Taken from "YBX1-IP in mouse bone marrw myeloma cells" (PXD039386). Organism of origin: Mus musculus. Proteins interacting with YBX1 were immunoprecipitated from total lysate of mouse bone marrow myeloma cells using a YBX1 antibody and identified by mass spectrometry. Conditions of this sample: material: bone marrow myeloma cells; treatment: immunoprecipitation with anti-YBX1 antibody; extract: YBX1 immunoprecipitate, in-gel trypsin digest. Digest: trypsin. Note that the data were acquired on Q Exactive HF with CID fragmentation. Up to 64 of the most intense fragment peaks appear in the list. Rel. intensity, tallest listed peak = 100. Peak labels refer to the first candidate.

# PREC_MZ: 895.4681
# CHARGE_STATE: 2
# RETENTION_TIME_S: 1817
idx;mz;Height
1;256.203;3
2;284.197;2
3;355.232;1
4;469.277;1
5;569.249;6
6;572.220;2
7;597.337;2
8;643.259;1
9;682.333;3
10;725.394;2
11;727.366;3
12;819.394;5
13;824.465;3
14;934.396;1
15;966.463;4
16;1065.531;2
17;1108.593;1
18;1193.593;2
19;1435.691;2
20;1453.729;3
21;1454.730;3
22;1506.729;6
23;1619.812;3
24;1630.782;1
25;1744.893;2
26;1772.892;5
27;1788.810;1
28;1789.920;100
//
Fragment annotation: 256.20 [a2], 284.20 [b2], 355.23 [b3], 469.28 [b4], 569.25 [y4], 597.34 [b5], 682.33 [y5], 725.39 [b6], 819.39 [y6], 824.47 [b7], 966.46 [y7], 1065.53 [y8], 1108.59 [b9], 1193.59 [y9], 1435.69 [y11], 1506.73 [y12], 1619.81 [y13], 1789.92 [precursor]
Match: (cam)-LLANQQVFHISC(cam)FR
Confidence in the match: 90%
Alternatives: none
Modified residues: carbamidomethylation on the N-terminus and carbamidomethylation on C12; Chemical formula: C80H124N24O21S; Monoisotopic mass: 1788.9094 Da; Mass error: +6.9 ppm; Explained intensity: 87%; Bonds covered: 10 of 13; Species: Mus musculus; Measured neutral mass: 1788.922 Da; Order taken from the database: S11-R14